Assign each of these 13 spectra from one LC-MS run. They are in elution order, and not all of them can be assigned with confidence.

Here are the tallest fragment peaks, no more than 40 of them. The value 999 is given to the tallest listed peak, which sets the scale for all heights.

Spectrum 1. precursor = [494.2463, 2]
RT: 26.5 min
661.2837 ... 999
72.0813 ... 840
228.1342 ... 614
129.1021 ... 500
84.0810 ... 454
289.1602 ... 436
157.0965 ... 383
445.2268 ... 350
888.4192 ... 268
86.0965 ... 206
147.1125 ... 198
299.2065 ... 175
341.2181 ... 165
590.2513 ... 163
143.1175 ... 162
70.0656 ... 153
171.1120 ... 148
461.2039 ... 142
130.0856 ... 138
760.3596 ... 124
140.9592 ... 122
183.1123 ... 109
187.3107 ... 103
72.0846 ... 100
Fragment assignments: 289.1602: y2; 461.2039: y4; 590.2513: y5; 661.2837: y6; 760.3596: y7; 888.4192: y9; 157.0965: b2; 228.1342: b3; 129.1021: a2; 143.1175: internal AV-CO; 171.1120: internal AV; 72.0813: imm. V
Assignment: VGAVAEGDNR
Reliability: secure
Close rivals: -
Molecular formula: C39H66N14O16

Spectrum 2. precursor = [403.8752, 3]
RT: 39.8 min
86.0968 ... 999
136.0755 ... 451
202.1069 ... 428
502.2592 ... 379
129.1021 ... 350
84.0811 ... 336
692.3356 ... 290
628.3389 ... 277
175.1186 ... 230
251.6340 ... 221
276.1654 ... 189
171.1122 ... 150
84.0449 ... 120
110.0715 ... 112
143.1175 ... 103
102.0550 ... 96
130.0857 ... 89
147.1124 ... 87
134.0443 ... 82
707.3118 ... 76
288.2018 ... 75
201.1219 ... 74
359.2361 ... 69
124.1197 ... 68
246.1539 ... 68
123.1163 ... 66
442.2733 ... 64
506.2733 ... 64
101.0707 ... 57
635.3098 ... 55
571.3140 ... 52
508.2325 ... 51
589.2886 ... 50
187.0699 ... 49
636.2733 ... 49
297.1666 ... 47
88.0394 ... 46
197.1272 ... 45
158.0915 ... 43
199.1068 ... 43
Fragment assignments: 175.1186: y1; 276.1654: y2; 502.2592: y4; 251.6340: y4(2+); 589.2886: y5; 508.2325: b4; 158.0915: y1-NH3; 201.1219: internal SL; 84.0449: imm. E-H2O; 84.0811: imm. K-NH3; 86.0968: imm. L/I; 102.0550: imm. E; 136.0755: imm. Y
Assignment: YKESLSPETR
Reliability: secure
Close rivals: -
Molecular formula: C52H84N14O19

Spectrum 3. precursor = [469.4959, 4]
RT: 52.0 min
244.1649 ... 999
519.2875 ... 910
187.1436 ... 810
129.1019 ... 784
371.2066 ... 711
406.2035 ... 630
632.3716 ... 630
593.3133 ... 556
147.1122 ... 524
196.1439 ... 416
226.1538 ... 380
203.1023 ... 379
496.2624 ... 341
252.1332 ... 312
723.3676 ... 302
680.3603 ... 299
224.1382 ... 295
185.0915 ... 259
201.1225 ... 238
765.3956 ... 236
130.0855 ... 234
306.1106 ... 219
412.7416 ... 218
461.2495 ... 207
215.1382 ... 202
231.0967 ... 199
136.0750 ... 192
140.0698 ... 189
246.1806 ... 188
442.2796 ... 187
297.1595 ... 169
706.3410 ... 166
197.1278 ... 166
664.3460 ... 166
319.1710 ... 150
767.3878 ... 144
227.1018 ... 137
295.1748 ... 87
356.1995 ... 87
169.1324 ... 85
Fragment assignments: 496.2624: y4; 593.3133: y5; 297.1595: y5(2+); 664.3460: y6; 765.3956: y7; 231.0967: b2; 203.1023: a2
Assignment: TESVKPEPEITAPPHSR
Reliability: probable
Close rivals: -
Molecular formula: C81H131N23O28

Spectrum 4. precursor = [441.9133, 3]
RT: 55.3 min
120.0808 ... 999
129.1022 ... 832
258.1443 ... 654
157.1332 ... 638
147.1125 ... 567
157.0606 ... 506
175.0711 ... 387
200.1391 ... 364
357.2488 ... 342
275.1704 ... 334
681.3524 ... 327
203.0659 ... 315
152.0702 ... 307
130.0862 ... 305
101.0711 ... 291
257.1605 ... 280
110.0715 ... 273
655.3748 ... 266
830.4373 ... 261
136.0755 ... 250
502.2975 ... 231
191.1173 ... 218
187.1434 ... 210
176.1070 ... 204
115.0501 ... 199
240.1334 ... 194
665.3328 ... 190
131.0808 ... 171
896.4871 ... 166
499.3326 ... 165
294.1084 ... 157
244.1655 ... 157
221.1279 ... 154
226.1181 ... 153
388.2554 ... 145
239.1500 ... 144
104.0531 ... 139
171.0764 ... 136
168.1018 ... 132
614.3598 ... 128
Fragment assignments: 147.1125: y1; 896.4871: y7; 129.1022: y1-H2O; 130.0862: y1-NH3; 157.1332: a2; 101.0711: imm. Q; 110.0715: imm. H
Assignment: AIDKLQEELHK
Reliability: uncertain
Close rivals: -

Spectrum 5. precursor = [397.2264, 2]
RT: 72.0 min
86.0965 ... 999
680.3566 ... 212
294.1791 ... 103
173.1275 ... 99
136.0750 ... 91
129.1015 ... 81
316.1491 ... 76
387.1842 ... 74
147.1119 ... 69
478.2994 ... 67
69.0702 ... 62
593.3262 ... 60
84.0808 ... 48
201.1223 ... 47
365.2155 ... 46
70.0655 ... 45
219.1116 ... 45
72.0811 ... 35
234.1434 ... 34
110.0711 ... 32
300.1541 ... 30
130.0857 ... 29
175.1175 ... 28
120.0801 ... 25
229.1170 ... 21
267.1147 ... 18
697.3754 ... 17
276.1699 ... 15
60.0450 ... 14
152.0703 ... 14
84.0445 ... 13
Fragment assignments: 147.1119: y1; 294.1791: y2; 365.2155: y3; 478.2994: y4; 593.3262: y5; 680.3566: y6; 201.1223: b2; 316.1491: b3; 129.1015: y1-H2O; 130.0857: y1-NH3; 276.1699: y2-H2O; 173.1275: a2; 219.1116: internal AF; 229.1170: internal DL; 300.1541: internal DLA; 387.1842: internal SDLA; 60.0450: imm. S; 84.0808: imm. K-NH3; 86.0965: imm. L/I; 120.0801: imm. F
Assignment: ISDLAFK
Reliability: secure
Close rivals: -
Molecular formula: C37H60N8O11

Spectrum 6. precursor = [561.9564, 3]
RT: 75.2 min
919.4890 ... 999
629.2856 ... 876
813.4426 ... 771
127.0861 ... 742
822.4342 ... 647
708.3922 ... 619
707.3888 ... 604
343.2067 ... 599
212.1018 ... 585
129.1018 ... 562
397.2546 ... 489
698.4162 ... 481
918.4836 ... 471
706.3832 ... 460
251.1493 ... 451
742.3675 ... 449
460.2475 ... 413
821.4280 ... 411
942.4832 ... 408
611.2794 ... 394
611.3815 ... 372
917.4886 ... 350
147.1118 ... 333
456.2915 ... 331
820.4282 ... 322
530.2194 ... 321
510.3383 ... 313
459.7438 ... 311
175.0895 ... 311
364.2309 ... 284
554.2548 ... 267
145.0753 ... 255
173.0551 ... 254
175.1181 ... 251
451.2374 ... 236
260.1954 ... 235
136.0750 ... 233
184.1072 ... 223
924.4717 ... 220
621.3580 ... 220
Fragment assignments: 147.1118: y1; 260.1954: y2; 397.2546: y3; 510.3383: y4; 611.3815: y5; 698.4162: y6; 813.4426: y7; 942.4832: y8; 173.0551: b2; 530.2194: b5; 629.2856: b6; 742.3675: b7; 129.1018: y1-H2O; 924.4717: y8-H2O; 611.2794: b6-H2O; 364.2309: internal IHI
Assignment: DGNDKVLEDSTIHIK
Reliability: secure
Close rivals: -
Molecular formula: C71H118N20O27

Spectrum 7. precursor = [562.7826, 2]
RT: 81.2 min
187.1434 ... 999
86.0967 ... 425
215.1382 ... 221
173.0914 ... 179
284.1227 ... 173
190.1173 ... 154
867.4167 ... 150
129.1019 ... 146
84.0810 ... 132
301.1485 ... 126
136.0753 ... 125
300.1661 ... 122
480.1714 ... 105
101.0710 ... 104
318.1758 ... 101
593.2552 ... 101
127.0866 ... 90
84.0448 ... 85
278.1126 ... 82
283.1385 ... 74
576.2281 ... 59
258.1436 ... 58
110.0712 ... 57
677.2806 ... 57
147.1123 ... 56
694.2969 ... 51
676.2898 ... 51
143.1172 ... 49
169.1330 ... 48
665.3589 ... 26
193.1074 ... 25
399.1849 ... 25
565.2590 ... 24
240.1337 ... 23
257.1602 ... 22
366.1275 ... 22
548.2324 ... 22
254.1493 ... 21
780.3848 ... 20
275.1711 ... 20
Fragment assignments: 147.1123: y1; 318.1758: y3; 278.1126: b2; 694.2969: b6; 129.1019: y1-H2O; 300.1661: y3-H2O; 301.1485: y3-NH3; 676.2898: b6-H2O; 677.2806: b6-NH3; 84.0810: imm. K-NH3; 86.0967: imm. L/I; 136.0753: imm. Y
Assignment: YNDTISLNGK
Reliability: probable
Close rivals: -
Molecular formula: C48H77N13O18

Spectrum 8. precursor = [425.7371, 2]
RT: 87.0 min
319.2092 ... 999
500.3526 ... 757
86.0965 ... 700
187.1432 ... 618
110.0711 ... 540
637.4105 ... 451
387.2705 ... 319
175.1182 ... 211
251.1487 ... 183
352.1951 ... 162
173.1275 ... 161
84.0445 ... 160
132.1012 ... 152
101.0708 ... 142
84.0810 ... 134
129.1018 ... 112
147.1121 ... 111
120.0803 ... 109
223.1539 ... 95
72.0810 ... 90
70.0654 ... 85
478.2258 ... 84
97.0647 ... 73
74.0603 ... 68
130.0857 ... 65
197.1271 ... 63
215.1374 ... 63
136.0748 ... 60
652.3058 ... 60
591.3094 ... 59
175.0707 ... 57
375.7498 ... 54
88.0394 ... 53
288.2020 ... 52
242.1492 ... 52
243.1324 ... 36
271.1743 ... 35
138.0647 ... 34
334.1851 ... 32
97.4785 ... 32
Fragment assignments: 132.1012: y1; 478.2258: b4; 591.3094: b5; 242.1492: y2-H2O; 243.1324: y2-NH3; 84.0445: imm. Q-NH3; 84.0810: imm. K-NH3; 86.0965: imm. L/I; 88.0394: imm. D; 101.0708: imm. Q; 136.0748: imm. Y
Assignment: KAYDLQI
Reliability: probable
Close rivals: -
Molecular formula: C39H63N9O12

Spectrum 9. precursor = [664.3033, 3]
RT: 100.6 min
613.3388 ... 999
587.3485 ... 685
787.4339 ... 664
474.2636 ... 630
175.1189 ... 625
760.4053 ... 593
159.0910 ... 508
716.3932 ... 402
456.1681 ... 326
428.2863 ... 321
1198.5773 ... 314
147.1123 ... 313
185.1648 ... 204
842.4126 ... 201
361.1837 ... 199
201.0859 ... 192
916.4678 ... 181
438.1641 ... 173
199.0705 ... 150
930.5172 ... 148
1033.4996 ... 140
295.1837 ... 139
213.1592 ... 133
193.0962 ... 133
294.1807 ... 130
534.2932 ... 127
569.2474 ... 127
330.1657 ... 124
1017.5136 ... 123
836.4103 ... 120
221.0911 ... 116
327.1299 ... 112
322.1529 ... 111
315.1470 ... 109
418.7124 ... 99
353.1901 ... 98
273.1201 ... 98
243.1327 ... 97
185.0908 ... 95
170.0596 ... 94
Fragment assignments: 175.1189: y1; 361.1837: y3; 474.2636: y4; 587.3485: y5; 294.1807: y5(2+); 716.3932: y6; 787.4339: y7; 916.4678: y8; 1017.5136: y9; 315.1470: b2; 273.1201: y2-NH3; 201.0859: internal EA; 243.1327: internal EI; 159.0910: imm. W
Assignment: WQSEAEDQTEAEIIADR
Reliability: secure
Close rivals: -
Molecular formula: C83H127N23O34

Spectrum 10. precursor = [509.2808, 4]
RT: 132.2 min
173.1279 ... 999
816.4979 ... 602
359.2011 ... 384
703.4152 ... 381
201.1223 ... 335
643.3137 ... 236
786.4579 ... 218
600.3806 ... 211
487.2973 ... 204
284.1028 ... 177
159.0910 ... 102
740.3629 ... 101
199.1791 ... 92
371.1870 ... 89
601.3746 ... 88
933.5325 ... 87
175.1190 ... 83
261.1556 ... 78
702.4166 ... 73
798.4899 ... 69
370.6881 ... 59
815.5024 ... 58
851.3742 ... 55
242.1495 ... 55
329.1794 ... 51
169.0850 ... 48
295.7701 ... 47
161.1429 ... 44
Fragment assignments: 175.1190: y1; 359.2011: y3; 487.2973: y4; 600.3806: y5; 786.4579: y6; 933.5325: y7; 201.1223: a2; 159.0910: imm. W
Assignment: IDKFHSIM(+15.99)LFWLKPSR
Reliability: probable
Close rivals: -
Molecular formula: C97H148N24O22S

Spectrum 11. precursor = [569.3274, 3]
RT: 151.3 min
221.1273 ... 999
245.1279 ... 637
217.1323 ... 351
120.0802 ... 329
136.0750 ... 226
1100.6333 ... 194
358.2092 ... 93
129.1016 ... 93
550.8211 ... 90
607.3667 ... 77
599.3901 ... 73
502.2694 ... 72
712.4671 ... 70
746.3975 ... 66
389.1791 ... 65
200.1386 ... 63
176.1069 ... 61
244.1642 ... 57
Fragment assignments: 244.1642: y2; 358.2092: y3; 599.3901: y5; 712.4671: y6; 1100.6333: y9; 550.8211: y9(2+); 607.3667: y10(2+); 129.1016: y1-H2O; 221.1273: a2; 217.1323: internal FP-CO; 245.1279: internal FP; 389.1791: internal PYQ; 120.0802: imm. F; 136.0750: imm. Y
Assignment: TFPFLPYQILKNPK
Reliability: probable
Close rivals: -
Molecular formula: C85H128N18O19

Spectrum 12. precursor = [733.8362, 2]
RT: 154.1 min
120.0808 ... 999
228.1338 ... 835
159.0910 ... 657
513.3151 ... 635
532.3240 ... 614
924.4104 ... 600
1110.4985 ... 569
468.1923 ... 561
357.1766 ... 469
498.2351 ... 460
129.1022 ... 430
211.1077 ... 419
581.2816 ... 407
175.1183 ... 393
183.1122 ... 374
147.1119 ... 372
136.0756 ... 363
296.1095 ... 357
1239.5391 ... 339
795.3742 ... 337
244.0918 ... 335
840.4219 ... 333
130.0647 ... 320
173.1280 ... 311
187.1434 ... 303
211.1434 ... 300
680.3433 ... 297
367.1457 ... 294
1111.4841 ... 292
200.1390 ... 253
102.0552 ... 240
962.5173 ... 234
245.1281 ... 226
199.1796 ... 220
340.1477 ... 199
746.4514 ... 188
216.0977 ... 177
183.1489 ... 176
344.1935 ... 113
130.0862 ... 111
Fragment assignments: 147.1119: y1; 296.1095: y2; 367.1457: y3; 468.1923: y4; 581.2816: y5; 680.3433: y6; 795.3742: y7; 924.4104: y8; 1110.4985: y9; 1239.5391: y10; 228.1338: b2; 357.1766: b3; 129.1022: y1-H2O; 130.0862: y1-NH3; 211.1077: b2-NH3; 340.1477: b3-NH3; 200.1390: a2; 216.0977: internal NE-CO; 244.0918: internal NE; 102.0552: imm. E; 159.0910: imm. W
Assignment: LNEWEDVLTAC(+45.99)K
Reliability: secure
Close rivals: -
Molecular formula: C63H99N15O21S2

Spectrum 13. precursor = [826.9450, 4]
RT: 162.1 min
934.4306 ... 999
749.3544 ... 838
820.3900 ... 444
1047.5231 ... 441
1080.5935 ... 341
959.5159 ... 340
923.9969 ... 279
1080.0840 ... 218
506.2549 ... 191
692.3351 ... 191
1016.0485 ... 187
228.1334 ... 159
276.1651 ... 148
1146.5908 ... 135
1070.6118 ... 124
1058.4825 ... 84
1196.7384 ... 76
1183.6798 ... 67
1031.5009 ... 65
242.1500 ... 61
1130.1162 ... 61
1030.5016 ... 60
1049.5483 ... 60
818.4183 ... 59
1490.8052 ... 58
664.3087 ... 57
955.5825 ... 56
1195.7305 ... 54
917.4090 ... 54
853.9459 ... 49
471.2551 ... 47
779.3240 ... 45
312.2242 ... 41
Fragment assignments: 276.1651: y2; 506.2549: y4; 692.3351: y5; 749.3544: y6; 820.3900: y7; 934.4306: y8; 1047.5231: y9; 1146.5908: y10; 312.2242: b3; 923.9969: b16(2+); 959.5159: b17(2+); 1016.0485: b18(2+); 1080.0840: b19(2+); 917.4090: y8-NH3; 1030.5016: y9-NH3; 228.1334: internal LN; 242.1500: internal LQ; 1031.5009: y9-NH3 isotope; 1080.5935: b19(2+) isotope
Assignment: LVVDDKPLREPLNLEDALQVINAGWTETR
Reliability: probable
Close rivals: -
Molecular formula: C146H238N40O47

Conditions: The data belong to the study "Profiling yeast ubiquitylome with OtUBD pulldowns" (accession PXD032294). Source species: Saccharomyces cerevisiae. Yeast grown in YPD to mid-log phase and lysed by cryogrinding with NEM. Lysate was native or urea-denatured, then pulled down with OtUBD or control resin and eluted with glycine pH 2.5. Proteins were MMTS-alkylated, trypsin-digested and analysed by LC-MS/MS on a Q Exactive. Recorded for this sample: material: whole cell lysate, affinity pulldown eluate; medium: YPD; time: mid-exponential phase. The proteins had been digested by trypsin. Measurements were performed with Q Exactive as the instrument.